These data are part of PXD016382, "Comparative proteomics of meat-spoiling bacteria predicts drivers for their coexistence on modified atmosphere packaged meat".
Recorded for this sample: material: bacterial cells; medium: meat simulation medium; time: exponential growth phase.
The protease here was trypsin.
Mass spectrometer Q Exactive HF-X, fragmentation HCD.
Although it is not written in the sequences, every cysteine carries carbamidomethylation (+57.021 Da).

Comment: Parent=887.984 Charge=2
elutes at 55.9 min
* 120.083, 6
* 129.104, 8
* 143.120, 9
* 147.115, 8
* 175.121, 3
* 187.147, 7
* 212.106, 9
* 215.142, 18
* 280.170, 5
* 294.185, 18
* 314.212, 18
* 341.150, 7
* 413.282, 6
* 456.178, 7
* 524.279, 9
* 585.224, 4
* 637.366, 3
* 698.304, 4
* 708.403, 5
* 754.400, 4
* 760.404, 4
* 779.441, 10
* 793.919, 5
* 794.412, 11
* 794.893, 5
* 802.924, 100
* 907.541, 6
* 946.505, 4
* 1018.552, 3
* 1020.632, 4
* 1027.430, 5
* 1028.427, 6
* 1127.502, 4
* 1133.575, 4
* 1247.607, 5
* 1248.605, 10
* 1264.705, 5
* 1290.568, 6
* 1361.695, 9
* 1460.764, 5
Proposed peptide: GLPNEDELKAAITEFK (90%)
Chemical formula: C79H127N19O27; Calculated monoisotopic mass: 1773.9149 Da; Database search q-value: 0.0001; Precursor neutral mass: 1773.953 Da; Residues whose order the peaks leave open: G1-L2, N4-E5, D6-E7, T13-E14
What each peak is: 120.083 F immonium, 129.104 y1-H2O, 143.120 a2, 147.115 y1, 212.106 internal-PN, 294.185 y2, 341.150 internal-PNE, 456.178 internal-PNED, 524.279 y4, 585.224 internal-PNEDE, 637.366 y5, 708.403 y6, 754.400 y13(2+), 779.441 y7, 793.919 y14-H2O(2+), 794.412 y14-NH3(2+), 802.924 y14(2+), 907.541 y8, 1020.632 y9, 1264.705 y11
Likely also present: TLVVIDDASVNAEISAR, 2+, precursor 886.99. Ions: 175.121 y1, 215.142 b2, 314.212 b3, 413.282 b4, 760.404 y7, 946.505 y9, 1247.607 y12